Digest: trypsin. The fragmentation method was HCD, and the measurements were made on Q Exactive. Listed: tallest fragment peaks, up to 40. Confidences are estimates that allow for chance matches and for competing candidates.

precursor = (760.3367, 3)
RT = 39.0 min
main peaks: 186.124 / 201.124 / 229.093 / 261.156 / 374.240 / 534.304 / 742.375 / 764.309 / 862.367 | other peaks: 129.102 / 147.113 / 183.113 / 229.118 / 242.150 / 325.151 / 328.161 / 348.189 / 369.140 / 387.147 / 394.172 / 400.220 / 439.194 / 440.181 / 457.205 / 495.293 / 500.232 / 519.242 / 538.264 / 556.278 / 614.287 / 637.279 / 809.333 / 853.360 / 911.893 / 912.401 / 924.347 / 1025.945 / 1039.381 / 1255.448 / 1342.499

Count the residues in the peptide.
Peptide length = 21 residues.

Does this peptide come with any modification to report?
Yes, report carbamidomethylation on K8.

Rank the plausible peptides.
EVNNVPVK(+57.02)SSEDDGDSSDSNK
Estimated confidence: good
Close rivals: none

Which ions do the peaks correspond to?
129.102 is y1-H2O, 147.113 is y1, 201.124 is a2, 229.093 is int NN, 229.118 is b2, 261.156 is y2, 325.151 is b3-H2O, 328.161 is int VNN, 348.189 is y3, 439.194 is b4-H2O, 440.181 is b4-NH3, 457.205 is b4, 538.264 is b5-H2O, 556.278 is b5, 637.279 is y6, 764.309 is y14++, 809.333 is y8, 853.360 is y16-H2O++, 862.367 is y16++, 911.893 is y17++, 912.401 is y17++ 13C, 924.347 is y9, 1025.945 is y19++, 1039.381 is y10, 1255.448 is y12, 1342.499 is y13